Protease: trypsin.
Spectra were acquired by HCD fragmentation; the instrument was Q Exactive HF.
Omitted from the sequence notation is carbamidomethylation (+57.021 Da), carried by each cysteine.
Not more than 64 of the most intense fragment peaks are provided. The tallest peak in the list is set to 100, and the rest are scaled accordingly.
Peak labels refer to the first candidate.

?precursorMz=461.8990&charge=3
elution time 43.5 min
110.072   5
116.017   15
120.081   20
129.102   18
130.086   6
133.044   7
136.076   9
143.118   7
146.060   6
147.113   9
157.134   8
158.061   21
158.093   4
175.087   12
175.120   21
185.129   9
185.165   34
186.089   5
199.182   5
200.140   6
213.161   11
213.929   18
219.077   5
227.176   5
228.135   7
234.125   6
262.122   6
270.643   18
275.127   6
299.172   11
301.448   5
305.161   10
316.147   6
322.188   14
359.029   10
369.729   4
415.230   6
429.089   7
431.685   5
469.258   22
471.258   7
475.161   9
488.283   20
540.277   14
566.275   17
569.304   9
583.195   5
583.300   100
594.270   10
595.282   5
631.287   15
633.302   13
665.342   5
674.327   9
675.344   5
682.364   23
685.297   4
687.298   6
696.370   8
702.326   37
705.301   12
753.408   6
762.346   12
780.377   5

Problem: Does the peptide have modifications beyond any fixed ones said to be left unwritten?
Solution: No, nothing to report.

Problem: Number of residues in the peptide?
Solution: It has 11 residues.

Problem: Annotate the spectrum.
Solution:
- 120.081: Imm-F
- 133.044: Imm-C(cam)
- 158.093: y1-17
- 175.120: y1
- 305.161: y2-17
- 316.147: b5(2+)
- 322.188: y2
- 469.258: y3
- 471.258: b4
- 475.161: internal-NECA
- 566.275: y4-17
- 583.300: y4
- 631.287: b5
- 665.342: y5-17
- 674.327: a6
- 682.364: y5
- 685.297: b6-17
- 702.326: b6
- 753.408: y6

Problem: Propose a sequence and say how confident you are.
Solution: KVNECAVNFFR (prob. 0.99)

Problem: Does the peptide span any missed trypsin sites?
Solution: Count: 1. Location: after K1.

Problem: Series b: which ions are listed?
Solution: b4, b5 and b6.

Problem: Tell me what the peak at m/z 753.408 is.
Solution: m/z 753.408 is due to y6, that is, the last 6 residues (AVNFFR), charge 1+.